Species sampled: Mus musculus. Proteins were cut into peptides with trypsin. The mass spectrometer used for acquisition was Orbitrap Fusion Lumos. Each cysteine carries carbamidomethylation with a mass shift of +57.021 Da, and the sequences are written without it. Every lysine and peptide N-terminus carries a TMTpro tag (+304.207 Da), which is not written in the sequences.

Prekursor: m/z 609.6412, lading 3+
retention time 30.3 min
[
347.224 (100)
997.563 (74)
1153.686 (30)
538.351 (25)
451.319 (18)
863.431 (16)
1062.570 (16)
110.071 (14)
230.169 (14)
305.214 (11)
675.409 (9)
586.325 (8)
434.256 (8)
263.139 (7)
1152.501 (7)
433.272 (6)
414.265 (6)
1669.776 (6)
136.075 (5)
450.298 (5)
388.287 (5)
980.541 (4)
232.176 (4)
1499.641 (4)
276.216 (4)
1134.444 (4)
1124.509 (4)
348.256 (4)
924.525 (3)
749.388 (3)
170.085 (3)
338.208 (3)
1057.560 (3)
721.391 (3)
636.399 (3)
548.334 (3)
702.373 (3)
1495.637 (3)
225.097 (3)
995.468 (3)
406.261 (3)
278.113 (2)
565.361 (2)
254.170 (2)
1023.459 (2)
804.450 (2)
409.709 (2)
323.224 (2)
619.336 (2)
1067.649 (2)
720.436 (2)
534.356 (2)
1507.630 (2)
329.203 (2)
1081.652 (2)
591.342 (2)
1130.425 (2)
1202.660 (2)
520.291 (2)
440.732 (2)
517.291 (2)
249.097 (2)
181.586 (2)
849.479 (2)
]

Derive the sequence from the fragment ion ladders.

Precursor m/z 609.6412 at 3+ works out to 1825.902 Da neutral mass.

y fragments, read from the C-terminus, starting with one water and one proton (19.018):
y1 451.319: +432.301 = K(+304.21)
y2 538.351: +87.032 = S
y3 675.409: +137.058 = H
y4 804.450: +129.041 = E
From: last y ion; to: whole peptide (MH+); difference: 1022.46 = an unread stretch

b ions read from the N-terminal end; the starting point is a proton (1.007):
b1 433.272: +432.265 = Q with the terminal +304.21
b2 586.325: +153.053 = H(+15.99)
b3 749.388: +163.063 = Y
b4 863.431: +114.043 = N
b5 1023.459: +160.028 = C(+57.02)
b6 1152.501: +129.042 = E
Between the last b ion and the whole peptide (MH+ - H2O): 656.40 = an unread stretch

This spectrum was matched to QH(+15.99)YNCEHSK, which has a computed mass of 1825.903 Da.

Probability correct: 90%
Assignments: 538.351 y2, 451.319 y1, 863.431 b4, 110.071 immonium H, 305.214 tag ion, 675.409 y3, 586.325 b2, 1152.501 b6, 433.272 b1, 136.075 immonium Y, 1124.509 a6, 749.388 b3, 338.208 y3^2, 721.391 a3, 995.468 a5, 1023.459 b5, 804.450 y4, 329.203 y3-H2O^2